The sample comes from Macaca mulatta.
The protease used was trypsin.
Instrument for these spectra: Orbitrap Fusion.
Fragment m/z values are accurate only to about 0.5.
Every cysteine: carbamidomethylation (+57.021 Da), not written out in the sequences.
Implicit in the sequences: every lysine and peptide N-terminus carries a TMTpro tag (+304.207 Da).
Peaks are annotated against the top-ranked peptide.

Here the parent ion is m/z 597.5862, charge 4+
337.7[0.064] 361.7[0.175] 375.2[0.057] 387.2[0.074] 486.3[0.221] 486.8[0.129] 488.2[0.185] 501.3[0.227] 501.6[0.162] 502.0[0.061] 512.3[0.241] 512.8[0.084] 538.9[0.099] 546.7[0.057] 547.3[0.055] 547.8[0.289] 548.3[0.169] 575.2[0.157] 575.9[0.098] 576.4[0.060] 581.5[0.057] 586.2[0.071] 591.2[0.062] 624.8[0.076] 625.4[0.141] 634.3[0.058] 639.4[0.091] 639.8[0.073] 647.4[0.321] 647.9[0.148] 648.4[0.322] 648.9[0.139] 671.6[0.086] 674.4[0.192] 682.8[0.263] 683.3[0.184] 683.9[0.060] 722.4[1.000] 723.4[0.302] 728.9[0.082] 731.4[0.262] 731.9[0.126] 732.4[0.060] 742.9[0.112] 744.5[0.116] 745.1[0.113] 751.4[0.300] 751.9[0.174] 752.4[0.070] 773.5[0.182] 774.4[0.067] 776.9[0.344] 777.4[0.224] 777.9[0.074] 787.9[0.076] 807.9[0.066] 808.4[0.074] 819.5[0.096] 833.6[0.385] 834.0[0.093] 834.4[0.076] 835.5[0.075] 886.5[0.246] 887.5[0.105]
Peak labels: 375.2: y3 +LSR, 488.2: y4 +L, 625.4: y5 +H, 722.4: y6 +P, 361.7: y6^2+, 546.7: y9^2+ +PCL, 575.2: y10^2+ +G, 647.4: y12^2+ +GS, 682.8: y13^2+ +A, 751.4: y14^2+ +H, 807.9: y15^2+ +L, 674.4: b3 +LQQ, 773.5: b4 +V, 886.5: b5 +L, 512.3: b6^2+ +H, 547.8: b7^2+ +A, 648.4: b10^2+ +GSG, 776.9: b12^2+ +PC, 833.6: b13^2+ +L, 723.4: y6 isotope, 774.4: b4 isotope, 887.5: b5 isotope
Candidates:
- LQQVLHAGSGPCLPHLLSR | 0.99
Mass error: -3.0 ppm | Matched intensity: 54% | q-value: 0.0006 | Observed mass: 2386.316 Da | Order not shown by the fragments: L1-Q3, G8-S9, P11-C12, L17-R19